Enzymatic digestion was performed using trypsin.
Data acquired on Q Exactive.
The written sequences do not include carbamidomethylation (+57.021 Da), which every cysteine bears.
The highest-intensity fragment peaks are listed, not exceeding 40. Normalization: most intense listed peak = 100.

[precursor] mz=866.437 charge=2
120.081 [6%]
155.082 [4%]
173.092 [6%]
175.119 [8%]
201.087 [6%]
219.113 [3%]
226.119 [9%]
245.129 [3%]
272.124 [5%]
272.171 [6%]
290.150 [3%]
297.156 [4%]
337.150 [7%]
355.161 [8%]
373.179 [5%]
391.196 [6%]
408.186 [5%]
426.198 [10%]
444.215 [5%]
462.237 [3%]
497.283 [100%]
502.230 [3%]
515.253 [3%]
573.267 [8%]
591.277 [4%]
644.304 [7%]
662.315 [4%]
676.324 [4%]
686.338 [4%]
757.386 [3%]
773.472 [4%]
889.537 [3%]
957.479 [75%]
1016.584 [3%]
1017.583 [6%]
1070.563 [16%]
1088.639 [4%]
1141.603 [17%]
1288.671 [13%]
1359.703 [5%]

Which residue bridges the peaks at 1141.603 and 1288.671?
The gap is 147.068, which matches phenylalanine (F), residue mass 147.068.

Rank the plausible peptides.
EAATAFALPFTDPGAPR [confident]

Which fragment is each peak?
{"y_1": 175.119, "y_2": 272.171, "y_5": 497.283, "y_9": 957.479, "y_10": 1070.563, "y_11": 1141.603, "y_12": 1288.671, "y_13": 1359.703, "b_2": 201.087, "b_3": 272.124, "b_6": 591.277, "b_7": 662.315, "b_4-18": 355.161, "b_5-18": 426.198, "b_6-18": 573.267, "b_7-18": 644.304, "b_8-18": 757.386, "a_2": 173.092, "int. PG": 155.082, "int. AF": 219.113, "int. PGA": 226.119, "int. PF": 245.129, "int. AFA": 290.150, "int. ATAF": 391.196, "Imm-F": 120.081}

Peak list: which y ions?
y1, y2, y5, y9, y10, y11, y12 and y13.

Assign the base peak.
The annotation at m/z 497.283 is y_5, which stands for the last 5 residues (PGAPR), charge 1+.

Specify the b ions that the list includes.
b2, b3, b6 and b7.